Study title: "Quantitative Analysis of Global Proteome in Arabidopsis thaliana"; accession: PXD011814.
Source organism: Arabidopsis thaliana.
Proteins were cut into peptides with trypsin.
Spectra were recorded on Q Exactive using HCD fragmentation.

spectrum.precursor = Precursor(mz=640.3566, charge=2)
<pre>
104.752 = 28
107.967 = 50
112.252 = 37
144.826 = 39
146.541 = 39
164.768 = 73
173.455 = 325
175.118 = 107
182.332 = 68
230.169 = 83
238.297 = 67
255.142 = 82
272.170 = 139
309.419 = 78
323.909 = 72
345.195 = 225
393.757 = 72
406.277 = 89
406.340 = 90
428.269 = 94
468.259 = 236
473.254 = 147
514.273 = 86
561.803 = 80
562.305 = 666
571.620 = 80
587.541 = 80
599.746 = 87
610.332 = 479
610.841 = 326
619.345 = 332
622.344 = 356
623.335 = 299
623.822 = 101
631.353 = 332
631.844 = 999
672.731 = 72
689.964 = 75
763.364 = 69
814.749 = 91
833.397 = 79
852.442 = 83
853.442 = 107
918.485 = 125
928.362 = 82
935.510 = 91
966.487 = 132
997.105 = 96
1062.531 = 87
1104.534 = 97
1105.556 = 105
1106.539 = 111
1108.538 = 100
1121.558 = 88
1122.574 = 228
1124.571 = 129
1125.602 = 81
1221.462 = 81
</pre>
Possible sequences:
* (tmt)-DQHIERPR, probability 95%
Modifications: a TMT 6/10/11-plex tag on the N-terminus; Chemical formula: C51[13C]4H91N18[15N]O16; Calculated mass: 1278.6996 Da; Intensity explained: 31%; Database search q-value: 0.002; Protein match: DEAD-box ATP-dependent RNA helicase 52 (RH52, Q9M2F9); Position in protein: 211-218; Protein's organism: Arabidopsis thaliana; Observed mass: 1278.699 Da; Order taken from the database: H3-E5
Marked peaks:
| m/z | ion |
|---|---|
| 175.12 | y1 |
| 230.17 | cleaved tag |
| 255.14 | y2-NH3 |
| 272.17 | y2 |
| 345.20 | b1 |
| 428.27 | y3 |
| 468.26 | y7++ |
| 473.25 | b2 |
| 631.35 | prec-H2O++ |
| 631.84 | prec-NH3++ |
| 852.44 | b5 |
| 918.49 | y7-NH3 |
| 935.51 | y7 |